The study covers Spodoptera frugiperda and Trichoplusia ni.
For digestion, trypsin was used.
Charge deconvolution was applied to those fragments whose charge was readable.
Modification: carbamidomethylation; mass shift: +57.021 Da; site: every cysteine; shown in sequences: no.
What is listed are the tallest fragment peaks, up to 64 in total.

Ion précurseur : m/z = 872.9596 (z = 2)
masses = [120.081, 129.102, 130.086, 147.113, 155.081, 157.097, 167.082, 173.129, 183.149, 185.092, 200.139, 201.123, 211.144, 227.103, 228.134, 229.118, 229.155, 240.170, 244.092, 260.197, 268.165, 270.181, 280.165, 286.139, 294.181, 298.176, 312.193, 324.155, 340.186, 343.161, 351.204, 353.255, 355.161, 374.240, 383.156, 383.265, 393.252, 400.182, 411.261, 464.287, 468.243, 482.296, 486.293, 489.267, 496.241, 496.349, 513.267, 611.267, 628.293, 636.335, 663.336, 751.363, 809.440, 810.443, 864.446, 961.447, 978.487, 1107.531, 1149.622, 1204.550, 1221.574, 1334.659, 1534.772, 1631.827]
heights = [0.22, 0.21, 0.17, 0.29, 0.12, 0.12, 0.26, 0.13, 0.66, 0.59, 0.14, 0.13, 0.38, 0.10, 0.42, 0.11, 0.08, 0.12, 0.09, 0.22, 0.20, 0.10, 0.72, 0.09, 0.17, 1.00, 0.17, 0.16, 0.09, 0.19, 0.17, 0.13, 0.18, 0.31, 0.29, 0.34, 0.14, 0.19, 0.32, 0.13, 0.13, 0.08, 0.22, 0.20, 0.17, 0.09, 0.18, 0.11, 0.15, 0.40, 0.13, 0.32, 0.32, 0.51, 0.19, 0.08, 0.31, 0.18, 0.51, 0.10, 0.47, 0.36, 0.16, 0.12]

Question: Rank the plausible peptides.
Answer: IPSILNENLDFDNLK (confident, 99%)

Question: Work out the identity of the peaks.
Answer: 147.113 y1; 260.197 y2; 374.240 y3; 489.267 y4; 636.335 y5; 751.363 y6; 864.446 y7; 978.487 y8; 1107.531 y9; 1221.574 y10; 1334.659 y11; 1534.772 y13; 1631.827 y14; 211.144 b2; 298.176 b3; 411.261 b4; 129.102 y1-H2O; 130.086 y1-NH3; 1204.550 y10-NH3; 280.165 b3-H2O; 393.252 b4-H2O; 183.149 a2; 270.181 a3; 383.265 a4; 157.097 int PS-CO; 167.082 int PS-H2O; 173.129 int SI-CO; 185.092 int PS; 200.139 int LN-CO; 201.123 int SI; 228.134 int LN; 229.118 int LD; 244.092 int NE; 343.161 int NLD; 120.081 immonium F

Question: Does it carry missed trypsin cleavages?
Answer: It has none.

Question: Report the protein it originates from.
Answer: peptidylamidoglycolate lyase (SFRICE_013267, A0A2H1WA59, Spodoptera frugiperda), residues 479 to 493; number of other genes with the same peptide: 1.

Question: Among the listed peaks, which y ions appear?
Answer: y1, y2, y3, y4, y5, y6, y7, y8, y9, y10, y11, y13 and y14.